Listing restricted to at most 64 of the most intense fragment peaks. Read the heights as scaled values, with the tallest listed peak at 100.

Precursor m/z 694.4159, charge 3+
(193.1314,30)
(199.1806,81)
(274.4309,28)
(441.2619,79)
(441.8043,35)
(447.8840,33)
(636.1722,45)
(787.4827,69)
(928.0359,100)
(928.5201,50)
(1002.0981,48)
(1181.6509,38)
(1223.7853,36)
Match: ILENLRGGTNIITLLDVVK (low)
Precursor neutral mass: 2080.226 Da
Assignments:
a2	199.18
y7	787.48
y17++	928.04
b11	1181.65

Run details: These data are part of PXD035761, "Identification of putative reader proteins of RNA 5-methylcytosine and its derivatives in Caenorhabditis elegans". Biological source: Caenorhabditis elegans. Sample details: material: whole worm lysate, RNA bait pulldown; time: gravid adult; medium: NGM plates with E. coli HB101. For digestion, trypsin was used. The instrument used was Q Exactive. Note that fragments of known charge are reported as if singly charged.